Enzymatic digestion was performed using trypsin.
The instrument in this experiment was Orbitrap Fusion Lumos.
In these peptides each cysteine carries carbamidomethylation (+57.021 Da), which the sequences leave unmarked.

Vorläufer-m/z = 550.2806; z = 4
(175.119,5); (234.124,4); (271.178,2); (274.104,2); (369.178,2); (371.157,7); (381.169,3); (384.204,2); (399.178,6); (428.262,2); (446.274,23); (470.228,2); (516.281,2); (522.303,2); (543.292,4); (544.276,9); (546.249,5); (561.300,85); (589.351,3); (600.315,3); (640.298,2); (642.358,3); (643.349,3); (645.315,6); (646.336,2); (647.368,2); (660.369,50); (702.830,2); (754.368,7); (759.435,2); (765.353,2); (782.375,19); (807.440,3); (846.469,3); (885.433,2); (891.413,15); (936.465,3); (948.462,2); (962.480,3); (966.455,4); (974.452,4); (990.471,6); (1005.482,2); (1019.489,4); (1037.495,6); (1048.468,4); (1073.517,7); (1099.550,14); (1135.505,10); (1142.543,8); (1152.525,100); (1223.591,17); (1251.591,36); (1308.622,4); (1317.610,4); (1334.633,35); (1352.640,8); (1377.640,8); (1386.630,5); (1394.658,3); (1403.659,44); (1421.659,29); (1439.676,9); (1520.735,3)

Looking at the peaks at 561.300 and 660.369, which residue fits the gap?
Observed 99.069, residue mass 99.068, matched to valine (V).

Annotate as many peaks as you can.
175.119 is y1 +R; 446.274 is y4 +GTI; 561.300 is y5 +N[Deamidated]; 660.369 is y6 +V; 759.435 is y7 +V; 846.469 is y8 +S; 646.336 is y18^3; 399.178 is b3 +NFH; 546.249 is b4 +F; 645.315 is b5 +V; 782.375 is b6 +H; 966.455 is b8 +PS; 1037.495 is b9 +A; 1152.525 is b10 +D; 1251.591 is b11 +V; 1352.640 is b12 +T; 1439.676 is b13 +S; 271.178 is y2-NH3; 428.262 is y4-H2O; 543.292 is y5-H2O; 544.276 is y5-NH3; 642.358 is y6-H2O; 643.349 is y6-NH3; 381.169 is b3-H2O; 765.353 is b6-NH3; 1019.489 is b9-H2O; 1135.505 is b10-NH3; 1334.633 is b12-H2O; 1421.659 is b13-H2O; 1520.735 is b14-H2O; 234.124 is a2; 1223.591 is a11; 1099.550 is parent^2; 274.104 is int. SAD; 371.157 is int. PSAD; 384.204 is int. HFV; 470.228 is int. PSADV

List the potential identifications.
NFHFVHPSADVTSVVN[Deamidated]GTIR (prob. 0.99)

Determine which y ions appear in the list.
y1, y4, y5, y6, y7, y8 and y18.

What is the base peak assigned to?
The signal at m/z 1152.525 corresponds to b10, namely the first 10 residues (NFHFVHPSAD), charge 1+.

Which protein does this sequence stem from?
Multifunctional fusion protein (g.33760, A0A1B6GJ23, Cuerna arida), residues 326 to 345.